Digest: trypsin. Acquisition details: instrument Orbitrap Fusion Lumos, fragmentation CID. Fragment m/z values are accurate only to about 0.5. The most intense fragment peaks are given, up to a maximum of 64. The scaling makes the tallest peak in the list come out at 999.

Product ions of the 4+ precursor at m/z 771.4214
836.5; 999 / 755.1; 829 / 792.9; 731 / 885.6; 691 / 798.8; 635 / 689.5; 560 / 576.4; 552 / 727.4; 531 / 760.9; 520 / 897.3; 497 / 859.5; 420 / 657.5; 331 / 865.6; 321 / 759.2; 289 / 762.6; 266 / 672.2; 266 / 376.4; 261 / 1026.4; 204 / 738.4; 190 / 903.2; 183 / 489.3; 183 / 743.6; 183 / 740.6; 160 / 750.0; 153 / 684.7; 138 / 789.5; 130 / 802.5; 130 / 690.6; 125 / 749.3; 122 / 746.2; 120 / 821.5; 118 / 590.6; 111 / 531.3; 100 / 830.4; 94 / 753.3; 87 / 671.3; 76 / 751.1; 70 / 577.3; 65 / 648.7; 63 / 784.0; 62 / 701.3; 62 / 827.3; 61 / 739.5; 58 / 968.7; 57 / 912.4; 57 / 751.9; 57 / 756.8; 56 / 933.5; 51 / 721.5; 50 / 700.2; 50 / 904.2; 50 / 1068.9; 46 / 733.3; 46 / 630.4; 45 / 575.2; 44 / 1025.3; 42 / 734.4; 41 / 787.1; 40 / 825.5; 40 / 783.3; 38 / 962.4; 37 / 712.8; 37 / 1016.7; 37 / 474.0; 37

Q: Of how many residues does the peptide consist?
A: 22 amino acid residues.

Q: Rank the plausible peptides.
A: [TMT6plex]-DK[TMT6plex]EDDGGHSLEQPGQQTLISLK[TMT6plex]
P(correct): 99%

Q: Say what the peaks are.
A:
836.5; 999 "b(19)+++" / 755.1; 829 "unassigned" / 792.9; 731 "unassigned" / 885.6; 691 "b(12)++" / 798.8; 635 "b(18)+++" / 689.5; 560 "y(4)" / 576.4; 552 "y(3)" / 727.4; 531 "b(16)+++" / 760.9; 520 "unassigned" / 897.3; 497 "unassigned" / 859.5; 420 "unassigned" / 657.5; 331 "unassigned" / 865.6; 321 "b(20)+++" / 759.2; 289 "unassigned" / 762.6; 266 "unassigned" / 672.2; 266 "unassigned" / 376.4; 261 "y(1)" / 1026.4; 204 "b(15)++" / 738.4; 190 "unassigned" / 903.2; 183 "b(21)+++" / 489.3; 183 "y(2)" / 743.6; 183 "unassigned" / 740.6; 160 "unassigned" / 750.0; 153 "unassigned" / 684.7; 138 "b(15)+++" / 789.5; 130 "unassigned" / 802.5; 130 "y(5)" / 690.6; 125 "y(4) iso1" / 749.3; 122 "unassigned" / 746.2; 120 "unassigned" / 821.5; 118 "b(11)++" / 590.6; 111 "b(12)+++" / 531.3; 100 "b(5)++" / 830.4; 94 "unassigned" / 753.3; 87 "unassigned" / 671.3; 76 "unassigned" / 751.1; 70 "unassigned" / 577.3; 65 "y(3) iso1" / 648.7; 63 "unassigned" / 784.0; 62 "unassigned" / 701.3; 62 "unassigned" / 827.3; 61 "unassigned" / 739.5; 58 "unassigned" / 968.7; 57 "unassigned" / 912.4; 57 "unassigned" / 751.9; 57 "unassigned" / 756.8; 56 "unassigned" / 933.5; 51 "unassigned" / 721.5; 50 "y(11)++" / 700.2; 50 "unassigned" / 904.2; 50 "unassigned" / 1068.9; 46 "unassigned" / 733.3; 46 "unassigned" / 630.4; 45 "unassigned" / 575.2; 44 "unassigned" / 1025.3; 42 "unassigned" / 734.4; 41 "unassigned" / 787.1; 40 "unassigned" / 825.5; 40 "unassigned" / 783.3; 38 "unassigned" / 962.4; 37 "b(14)++" / 712.8; 37 "unassigned" / 1016.7; 37 "unassigned" / 474.0; 37 "unassigned"

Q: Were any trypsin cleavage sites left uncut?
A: Missed cleavage count: 1; located after K2.